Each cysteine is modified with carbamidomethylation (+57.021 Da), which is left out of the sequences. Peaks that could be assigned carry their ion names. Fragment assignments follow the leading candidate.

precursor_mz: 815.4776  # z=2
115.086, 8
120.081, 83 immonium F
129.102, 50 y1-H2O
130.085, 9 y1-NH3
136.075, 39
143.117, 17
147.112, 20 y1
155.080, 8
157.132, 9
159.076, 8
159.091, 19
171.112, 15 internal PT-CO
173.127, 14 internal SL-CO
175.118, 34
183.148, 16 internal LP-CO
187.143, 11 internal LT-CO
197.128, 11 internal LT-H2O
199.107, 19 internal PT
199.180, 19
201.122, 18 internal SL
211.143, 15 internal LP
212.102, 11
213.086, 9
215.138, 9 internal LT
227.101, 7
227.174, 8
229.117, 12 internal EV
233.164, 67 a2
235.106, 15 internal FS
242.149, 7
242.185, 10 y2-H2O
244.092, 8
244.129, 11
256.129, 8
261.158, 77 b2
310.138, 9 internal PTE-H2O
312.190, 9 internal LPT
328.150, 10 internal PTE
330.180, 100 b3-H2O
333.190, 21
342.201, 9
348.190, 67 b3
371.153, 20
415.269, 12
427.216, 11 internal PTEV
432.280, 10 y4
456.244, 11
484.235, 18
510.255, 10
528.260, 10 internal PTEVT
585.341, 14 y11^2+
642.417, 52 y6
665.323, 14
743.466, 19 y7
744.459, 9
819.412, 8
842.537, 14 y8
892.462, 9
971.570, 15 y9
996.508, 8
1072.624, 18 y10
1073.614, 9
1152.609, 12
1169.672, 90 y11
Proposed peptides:
#1 LFSLPTEVTPLTALK 99%
Modified residues: none
Elemental formula: C77H128N16O22
Monoisotopic mass: 1628.9389 Da
Matched intensity: 70%
Cleavages seen: 10 of 14
Protein: Uncharacterized protein (PTTT1_LOCUS39725, A0A8J9SCI8)
Position in protein: 462-476
Species: Phaeodactylum tricornutum
Observed mass: 1628.941 Da

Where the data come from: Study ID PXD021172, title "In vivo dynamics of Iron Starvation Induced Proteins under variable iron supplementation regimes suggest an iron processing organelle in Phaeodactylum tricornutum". The sample derives from Phaeodactylum tricornutum. Conditions of this sample: material: cells. Proteolysis was carried out with trypsin. Instrument for these spectra: Q Exactive Plus.